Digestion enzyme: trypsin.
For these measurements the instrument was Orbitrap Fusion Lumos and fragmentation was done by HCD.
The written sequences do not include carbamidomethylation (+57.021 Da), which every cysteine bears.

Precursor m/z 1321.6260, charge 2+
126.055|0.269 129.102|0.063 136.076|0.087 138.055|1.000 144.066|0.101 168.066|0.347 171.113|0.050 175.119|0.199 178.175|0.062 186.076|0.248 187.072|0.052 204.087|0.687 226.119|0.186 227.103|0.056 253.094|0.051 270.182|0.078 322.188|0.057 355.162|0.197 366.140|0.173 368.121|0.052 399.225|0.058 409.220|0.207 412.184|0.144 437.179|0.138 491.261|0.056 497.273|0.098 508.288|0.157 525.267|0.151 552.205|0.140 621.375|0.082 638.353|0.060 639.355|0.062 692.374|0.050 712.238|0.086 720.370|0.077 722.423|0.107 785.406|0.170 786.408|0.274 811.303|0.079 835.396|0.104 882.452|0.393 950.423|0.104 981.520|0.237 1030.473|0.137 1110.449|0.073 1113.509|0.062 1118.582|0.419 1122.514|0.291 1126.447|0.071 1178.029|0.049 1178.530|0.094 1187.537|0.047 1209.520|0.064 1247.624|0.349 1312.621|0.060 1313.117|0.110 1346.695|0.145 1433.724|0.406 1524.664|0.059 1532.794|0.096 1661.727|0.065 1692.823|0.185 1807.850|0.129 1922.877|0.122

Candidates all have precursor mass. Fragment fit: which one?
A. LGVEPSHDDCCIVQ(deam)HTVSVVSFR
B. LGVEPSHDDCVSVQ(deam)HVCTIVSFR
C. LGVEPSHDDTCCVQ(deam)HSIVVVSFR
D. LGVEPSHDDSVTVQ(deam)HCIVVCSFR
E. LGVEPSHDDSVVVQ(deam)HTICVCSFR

LGVEPSHDDCVSVQ(deam)HVCTIVSFR, labeled B. Matched b and y ions by option: 17 for A, 28 for B, 15 for C, 14 for D and 14 for E.

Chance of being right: 99%
Marked peaks: b2 (171.113), y1 (175.119), internal EP (227.103), internal HD (253.094), b3 (270.182), y2 (322.188), internal HDD (368.121), b4 (399.225), y3 (409.220), internal PSHD (437.179), y4-NH3 (491.261), y4 (508.288), internal PSHDD (552.205), y5 (621.375), a7 (692.374), internal PSHDDC (712.238), b7 (720.370), y6 (722.423), b8 (835.396), y7 (882.452), b9 (950.423), y8 (981.520), y17 2+ (1030.473), b10 (1110.449), y19-H2O 2+ (1113.509), y9 (1118.582), y19 2+ (1122.514), y20-H2O 2+ (1178.029), y20-NH3 2+ (1178.530), b11 (1209.520), y10 (1247.624), p-H2O 2+ (1312.621), p-NH3 2+ (1313.117), y11 (1346.695), y12 (1433.724), b14 (1524.664), y13 (1532.794), b15 (1661.727), y14 (1692.823), y15 (1807.850), y16 (1922.877)